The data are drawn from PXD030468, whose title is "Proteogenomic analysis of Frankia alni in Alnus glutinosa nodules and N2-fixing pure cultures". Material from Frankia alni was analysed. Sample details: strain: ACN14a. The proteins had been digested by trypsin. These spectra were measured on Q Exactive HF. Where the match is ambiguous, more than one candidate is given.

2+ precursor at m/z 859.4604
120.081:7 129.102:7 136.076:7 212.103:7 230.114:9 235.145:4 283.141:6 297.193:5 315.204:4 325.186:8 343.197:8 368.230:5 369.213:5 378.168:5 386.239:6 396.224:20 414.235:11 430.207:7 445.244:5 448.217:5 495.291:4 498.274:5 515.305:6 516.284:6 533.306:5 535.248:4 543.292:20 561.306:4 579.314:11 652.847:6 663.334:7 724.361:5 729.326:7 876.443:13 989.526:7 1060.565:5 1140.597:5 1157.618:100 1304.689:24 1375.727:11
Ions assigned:
1157.618 → y11+
1304.689 → y12+
543.292 → b6-H2O+
396.224 → b5-H2O+
876.443 → y8+
414.235 → b5+
1375.727 → y13+
579.314 → y11++
230.114 → b3+
325.186 → b4-H2O+
343.197 → b4+
120.081 → immonium F
989.526 → y9+
663.334 → y6+
212.103 → b3-H2O+
129.102 → y1-H2O+
430.207 → y8-NH3++
652.847 → y12++
386.239 → a5+
1140.597 → y11-NH3+
1060.565 → y10+
533.306 → a6+
561.306 → b6+
315.204 → a4+
495.291 → internal PAINV
Interpretation: AGTLAFPAINVNDSVTK 0.99
Theoretical neutral mass: 1716.9046 Da; Explained intensity: 80%; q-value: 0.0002; From protein: Adenosylhomocysteinase (ahcY, Q0RAY6); Organism: Frankia alni; Order not fixed by the main ion series: A1-T3, N10-V11, N12-K17